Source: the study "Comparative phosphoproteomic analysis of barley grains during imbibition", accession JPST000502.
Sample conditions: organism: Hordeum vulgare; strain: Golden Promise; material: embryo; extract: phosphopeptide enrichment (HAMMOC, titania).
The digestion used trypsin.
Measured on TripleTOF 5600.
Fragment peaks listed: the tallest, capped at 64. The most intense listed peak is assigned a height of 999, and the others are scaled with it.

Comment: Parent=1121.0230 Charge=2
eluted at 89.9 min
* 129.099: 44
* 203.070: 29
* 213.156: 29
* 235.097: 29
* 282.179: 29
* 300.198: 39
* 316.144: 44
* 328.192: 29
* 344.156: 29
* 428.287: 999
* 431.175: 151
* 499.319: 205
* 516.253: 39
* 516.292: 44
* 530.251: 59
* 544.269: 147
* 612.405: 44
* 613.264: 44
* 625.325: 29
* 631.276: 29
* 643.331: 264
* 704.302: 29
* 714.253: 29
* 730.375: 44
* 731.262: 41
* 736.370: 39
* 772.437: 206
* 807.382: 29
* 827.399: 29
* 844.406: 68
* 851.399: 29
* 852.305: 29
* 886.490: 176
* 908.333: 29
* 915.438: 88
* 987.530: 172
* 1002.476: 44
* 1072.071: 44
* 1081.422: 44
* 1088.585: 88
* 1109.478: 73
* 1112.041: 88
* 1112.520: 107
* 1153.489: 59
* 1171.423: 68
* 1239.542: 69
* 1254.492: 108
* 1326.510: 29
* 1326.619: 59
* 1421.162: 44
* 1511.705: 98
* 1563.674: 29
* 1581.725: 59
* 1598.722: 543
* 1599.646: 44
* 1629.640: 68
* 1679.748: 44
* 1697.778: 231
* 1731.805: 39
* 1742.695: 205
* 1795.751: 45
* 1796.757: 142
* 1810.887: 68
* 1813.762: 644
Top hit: SDIDIVSNASC[Trioxidation]TTNC[Carbamidomethyl]LAPLAK [more likely than not]; else SDLDIVSNASC[Trioxidation]TTNC[Carbamidomethyl]LAPLAK [less likely]
I/L variants: identical fragment masses.
Ion assignments (top candidate): 203.070 is b2, 282.179 is int(LAP), 316.144 is b3, 428.287 is y4, 431.175 is b4, 499.319 is y5, 544.269 is b5, 612.405 is y6, 625.325 is b6-H2O, 643.331 is b6, 730.375 is b7, 772.437 is y7, 844.406 is b8, 886.490 is y8, 915.438 is b9, 987.530 is y9, 1002.476 is b10, 1088.585 is y10, 1112.520 is precursor-NH3++, 1153.489 is b11, 1254.492 is b12, 1326.619 is y12, 1511.705 is y14, 1598.722 is y15, 1629.640 is b15, 1679.748 is y16-H2O, 1697.778 is y16, 1742.695 is b16, 1795.751 is b17-H2O, 1796.757 is b17-NH3, 1810.887 is y17, 1813.762 is b17